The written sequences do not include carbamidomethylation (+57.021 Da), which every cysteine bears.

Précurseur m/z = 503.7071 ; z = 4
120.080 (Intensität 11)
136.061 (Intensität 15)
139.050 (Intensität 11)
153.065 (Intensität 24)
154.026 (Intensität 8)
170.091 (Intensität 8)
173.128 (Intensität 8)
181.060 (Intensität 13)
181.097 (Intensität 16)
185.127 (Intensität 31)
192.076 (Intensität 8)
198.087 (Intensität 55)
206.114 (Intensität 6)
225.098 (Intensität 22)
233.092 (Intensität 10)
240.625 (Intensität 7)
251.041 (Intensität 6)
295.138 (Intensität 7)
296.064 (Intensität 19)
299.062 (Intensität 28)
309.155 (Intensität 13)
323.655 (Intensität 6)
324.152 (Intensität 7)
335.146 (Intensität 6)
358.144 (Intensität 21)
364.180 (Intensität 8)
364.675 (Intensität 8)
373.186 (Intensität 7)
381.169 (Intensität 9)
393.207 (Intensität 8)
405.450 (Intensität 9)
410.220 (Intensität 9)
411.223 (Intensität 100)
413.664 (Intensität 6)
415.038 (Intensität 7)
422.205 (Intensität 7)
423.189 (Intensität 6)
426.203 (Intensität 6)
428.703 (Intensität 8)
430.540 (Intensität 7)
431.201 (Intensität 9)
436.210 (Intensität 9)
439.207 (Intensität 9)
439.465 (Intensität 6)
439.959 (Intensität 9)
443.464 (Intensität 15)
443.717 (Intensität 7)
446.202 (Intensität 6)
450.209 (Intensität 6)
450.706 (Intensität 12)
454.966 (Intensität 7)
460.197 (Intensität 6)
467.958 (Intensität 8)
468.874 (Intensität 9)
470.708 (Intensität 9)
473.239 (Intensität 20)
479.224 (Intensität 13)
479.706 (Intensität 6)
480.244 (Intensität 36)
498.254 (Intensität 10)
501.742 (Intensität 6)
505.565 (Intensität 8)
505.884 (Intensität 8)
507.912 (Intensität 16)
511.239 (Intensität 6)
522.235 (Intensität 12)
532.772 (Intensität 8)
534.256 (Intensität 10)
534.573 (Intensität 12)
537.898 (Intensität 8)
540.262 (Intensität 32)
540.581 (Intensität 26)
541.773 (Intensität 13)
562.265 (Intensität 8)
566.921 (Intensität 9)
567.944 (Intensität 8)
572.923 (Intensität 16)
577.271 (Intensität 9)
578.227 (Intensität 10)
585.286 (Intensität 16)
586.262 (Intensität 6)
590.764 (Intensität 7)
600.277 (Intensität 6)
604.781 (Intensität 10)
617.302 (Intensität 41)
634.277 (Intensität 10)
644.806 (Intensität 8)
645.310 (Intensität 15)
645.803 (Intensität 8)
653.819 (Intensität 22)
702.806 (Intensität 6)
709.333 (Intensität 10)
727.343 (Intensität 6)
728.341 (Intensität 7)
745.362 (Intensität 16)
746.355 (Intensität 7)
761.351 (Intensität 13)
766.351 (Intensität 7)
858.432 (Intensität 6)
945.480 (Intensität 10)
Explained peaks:
m/z 185.127: y1
m/z 198.087: b2-98
m/z 206.114: y3^2+
m/z 225.098: internal HS
m/z 240.625: y4-98^2+
m/z 295.138: b3-98
m/z 296.064: b2
m/z 309.155: y5-98^2+
m/z 324.152: b6-98^2+
m/z 358.144: y5^2+
m/z 373.186: y6-98^2+
m/z 393.207: y3-18
m/z 411.223: y3
m/z 413.664: y6-17^2+
m/z 423.189: y10^3+
m/z 450.209: internal PSQH
m/z 468.874: y11^3+
m/z 473.239: y8-98^2+
m/z 479.224: precursor-98^4+
m/z 479.706: b9-98^2+
m/z 480.244: y4-98
m/z 522.235: y8^2+
m/z 540.581: y13^3+
m/z 541.773: y9-98^2+
m/z 572.923: y14^3+
m/z 578.227: y4
m/z 585.286: y10-98^2+
m/z 590.764: y9^2+
m/z 600.277: b11-98^2+
m/z 617.302: y5-98
m/z 634.277: y10^2+
m/z 653.819: y11-98^2+
m/z 702.806: y11^2+
m/z 745.362: y6-98
m/z 746.355: y6-98 M+1
m/z 761.351: y13-98^2+
m/z 858.432: y7-98
m/z 945.480: y8-98
Candidate: NT[Phospho]PSQHSHSIQHS[Phospho]PER[Label:13C(6)15N(4)] (prob. 98%)
Modifications: phosphorylation on T2, phosphorylation on S13 and a heavy SILAC label on R16 | Error: +0.9 ppm | Protein's organism: Homo sapiens | Measured neutral mass: 2010.799 Da | Residues whose order the peaks leave open: N1-T2, S4-Q5, S9-Q11, P14-E15

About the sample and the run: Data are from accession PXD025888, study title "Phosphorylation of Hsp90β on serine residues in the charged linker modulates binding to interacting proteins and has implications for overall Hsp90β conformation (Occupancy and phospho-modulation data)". Organism(s): Homo sapiens. The data come from Orbitrap Fusion.